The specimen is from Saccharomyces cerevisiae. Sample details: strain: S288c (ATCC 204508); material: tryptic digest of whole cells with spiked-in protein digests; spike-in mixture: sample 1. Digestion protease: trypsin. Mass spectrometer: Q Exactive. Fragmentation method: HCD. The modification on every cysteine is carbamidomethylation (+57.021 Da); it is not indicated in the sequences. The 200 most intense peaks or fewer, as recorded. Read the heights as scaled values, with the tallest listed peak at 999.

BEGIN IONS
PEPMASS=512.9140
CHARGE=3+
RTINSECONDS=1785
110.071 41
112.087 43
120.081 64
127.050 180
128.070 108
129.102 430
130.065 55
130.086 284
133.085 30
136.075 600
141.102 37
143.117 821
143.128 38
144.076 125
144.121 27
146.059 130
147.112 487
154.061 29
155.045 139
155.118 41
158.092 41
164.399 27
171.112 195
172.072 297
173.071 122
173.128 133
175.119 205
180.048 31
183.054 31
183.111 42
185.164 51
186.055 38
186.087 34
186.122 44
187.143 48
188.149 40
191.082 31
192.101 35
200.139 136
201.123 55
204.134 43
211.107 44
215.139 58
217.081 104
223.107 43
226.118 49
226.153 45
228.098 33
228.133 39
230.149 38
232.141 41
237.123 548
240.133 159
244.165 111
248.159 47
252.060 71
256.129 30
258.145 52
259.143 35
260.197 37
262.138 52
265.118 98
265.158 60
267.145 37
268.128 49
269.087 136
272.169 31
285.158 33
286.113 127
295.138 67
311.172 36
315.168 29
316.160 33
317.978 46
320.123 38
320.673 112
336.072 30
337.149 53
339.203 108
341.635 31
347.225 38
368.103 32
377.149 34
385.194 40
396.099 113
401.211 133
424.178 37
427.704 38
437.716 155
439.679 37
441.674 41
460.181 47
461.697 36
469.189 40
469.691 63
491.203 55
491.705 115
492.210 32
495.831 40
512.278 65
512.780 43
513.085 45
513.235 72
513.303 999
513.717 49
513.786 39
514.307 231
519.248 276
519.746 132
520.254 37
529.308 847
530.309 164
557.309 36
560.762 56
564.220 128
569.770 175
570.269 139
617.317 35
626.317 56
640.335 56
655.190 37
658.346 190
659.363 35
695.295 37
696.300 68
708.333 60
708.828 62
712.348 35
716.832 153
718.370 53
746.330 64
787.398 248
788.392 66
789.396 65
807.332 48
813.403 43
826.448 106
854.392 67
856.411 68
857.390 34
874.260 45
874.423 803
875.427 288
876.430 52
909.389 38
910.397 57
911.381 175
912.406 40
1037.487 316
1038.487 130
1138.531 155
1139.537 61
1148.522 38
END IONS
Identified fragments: 147.112 y1 | 529.308 y4 | 265.158 y4^2+ | 658.346 y5 | 787.398 y6 | 874.423 y7 | 437.716 y7^2+ | 1037.487 y8 | 519.248 y8^2+ | 1138.531 y9 | 569.770 y9^2+ | 626.317 y10^2+ | 172.072 b2 | 286.113 b3 | 129.102 y1-H2O | 130.086 y1-NH3 | 258.145 y2-H2O | 640.335 y5-H2O | 320.673 y5-H2O^2+ | 385.194 y6-H2O^2+ | 856.411 y7-H2O | 857.390 y7-NH3 | 560.762 y9-H2O^2+ | 154.061 b2-H2O | 155.045 b2-NH3 | 269.087 b3-NH3 | 144.076 a2 | 187.143 internal IT-CO | 200.139 internal NI-CO | 215.139 internal IT | 217.081 internal SE | 228.133 internal NI | 237.123 internal TY-CO | 265.118 internal TY | 112.087 imm R-NH3 | 136.075 imm Y | 519.746 y8^2+ isotope | 530.309 y4 isotope | 570.269 y9^2+ isotope | 875.427 y7 isotope | 876.430 y7 2nd isotope | 1038.487 y8 isotope | 1139.537 y9 isotope
Peptide matches:
* NGNITYSEEPREK, 99%
Calculated monoisotopic mass: 1535.7216 Da
Mass error: -0.9 ppm
Intensity explained: 50%
Backbone bonds with an ion: 9 of 12
Protein's organism: Saccharomyces cerevisiae